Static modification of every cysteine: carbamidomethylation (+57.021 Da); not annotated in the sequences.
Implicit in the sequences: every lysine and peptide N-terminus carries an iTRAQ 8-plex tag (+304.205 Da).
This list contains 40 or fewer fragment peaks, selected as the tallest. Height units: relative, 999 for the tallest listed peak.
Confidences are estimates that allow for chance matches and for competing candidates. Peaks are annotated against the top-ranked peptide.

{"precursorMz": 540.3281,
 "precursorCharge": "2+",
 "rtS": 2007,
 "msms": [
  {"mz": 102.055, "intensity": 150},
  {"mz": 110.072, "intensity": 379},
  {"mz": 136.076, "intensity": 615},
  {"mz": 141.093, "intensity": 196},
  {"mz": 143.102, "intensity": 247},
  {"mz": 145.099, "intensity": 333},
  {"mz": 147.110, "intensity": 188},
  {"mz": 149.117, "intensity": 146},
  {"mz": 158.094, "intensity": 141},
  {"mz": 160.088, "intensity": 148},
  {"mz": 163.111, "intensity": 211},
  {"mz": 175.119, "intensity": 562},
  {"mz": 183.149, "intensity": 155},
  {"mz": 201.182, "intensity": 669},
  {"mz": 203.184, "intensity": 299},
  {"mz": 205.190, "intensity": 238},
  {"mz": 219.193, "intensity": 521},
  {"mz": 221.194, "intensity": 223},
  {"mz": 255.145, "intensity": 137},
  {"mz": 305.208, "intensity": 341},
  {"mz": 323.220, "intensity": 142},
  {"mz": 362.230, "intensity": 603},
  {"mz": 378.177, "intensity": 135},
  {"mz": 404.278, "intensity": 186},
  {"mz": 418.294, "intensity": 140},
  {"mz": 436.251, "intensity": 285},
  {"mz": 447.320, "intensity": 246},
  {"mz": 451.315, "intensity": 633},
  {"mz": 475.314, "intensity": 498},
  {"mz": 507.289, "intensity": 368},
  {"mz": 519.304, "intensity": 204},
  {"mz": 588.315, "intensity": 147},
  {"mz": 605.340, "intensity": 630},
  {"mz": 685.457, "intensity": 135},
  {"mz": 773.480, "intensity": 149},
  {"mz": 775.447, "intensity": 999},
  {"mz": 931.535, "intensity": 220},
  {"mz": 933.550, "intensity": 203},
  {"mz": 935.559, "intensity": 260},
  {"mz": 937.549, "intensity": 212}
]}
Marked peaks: y1 +R 175.119; y5 605.340; b1 +G 362.230; b2 +I 475.314; b4 +PL 685.457; y1-NH3 158.094; y3-NH3 378.177; y5-NH3 588.315; a2 447.320; imm(Y) 136.076
Possible peptides:
1. GIPLYGR, probable
Formula: C43[13C]7H82N13[15N]O12 | Explained intensity: 30% | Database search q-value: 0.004 | Precursor neutral mass: 1078.642 Da | Order not shown by the fragments: P3-L4, Y5-G6

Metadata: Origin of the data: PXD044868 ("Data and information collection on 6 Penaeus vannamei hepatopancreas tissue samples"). Biological source: Penaeus vannamei. Cleaved with trypsin. Spectra from Q Exactive HF.